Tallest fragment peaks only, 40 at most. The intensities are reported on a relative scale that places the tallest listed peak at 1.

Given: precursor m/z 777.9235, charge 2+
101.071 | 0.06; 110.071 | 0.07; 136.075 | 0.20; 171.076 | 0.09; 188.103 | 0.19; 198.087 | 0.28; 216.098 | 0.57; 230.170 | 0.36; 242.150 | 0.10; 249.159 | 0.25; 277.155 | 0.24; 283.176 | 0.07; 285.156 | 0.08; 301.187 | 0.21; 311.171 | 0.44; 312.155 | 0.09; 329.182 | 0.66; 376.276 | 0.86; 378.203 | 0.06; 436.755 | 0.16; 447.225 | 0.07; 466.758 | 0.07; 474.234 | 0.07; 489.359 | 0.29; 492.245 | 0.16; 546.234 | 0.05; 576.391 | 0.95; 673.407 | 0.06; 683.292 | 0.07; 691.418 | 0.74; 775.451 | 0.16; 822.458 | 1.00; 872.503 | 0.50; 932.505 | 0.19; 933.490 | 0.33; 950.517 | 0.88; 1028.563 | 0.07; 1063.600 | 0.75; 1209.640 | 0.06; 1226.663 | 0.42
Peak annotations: 376.276 y(1) +K(tmt), 489.359 y(2) +L, 576.391 y(3) +S, 691.418 y(4) +D, 822.458 y(5) +M, 950.517 y(6) +Q, 1063.600 y(7) +L, 1226.663 y(8) +Y, 216.098 b(2) +NT, 329.182 b(3) +L, 492.245 b(4) +Y, 673.407 y(4)-18, 932.505 y(6)-18, 933.490 y(6)-17, 466.758 y(6)-18^2+, 1209.640 y(8)-17, 198.087 b(2)-18, 311.171 b(3)-18, 312.155 b(3)-17, 474.234 b(4)-18, 188.103 a(2), 301.187 a(3), 242.150 int(LQ), 249.159 int(LY-28), 277.155 int(LY), 378.203 int(TLY), 101.071 imm Q, 136.075 imm Y, 230.170 intact tag
Best match: NTLYLQMDSLK(tmt)
Reliability: confident, 99%
Could also be: nothing close
Modifications: a TMT 6/10/11-plex tag on K11
Elemental formula: C66[13C]4H116N15[15N]O21S
Theoretical neutral mass: 1553.8326 Da
Matched intensity: 88%
Bond coverage: 9 of 10
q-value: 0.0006
Neutral mass: 1553.832 Da

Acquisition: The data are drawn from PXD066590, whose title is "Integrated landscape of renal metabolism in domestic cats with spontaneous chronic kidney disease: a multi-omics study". This one is from Felis catus. Experimental condition: material: kidney medulla. Digestion protease: trypsin. Which instrument? Orbitrap Fusion Lumos.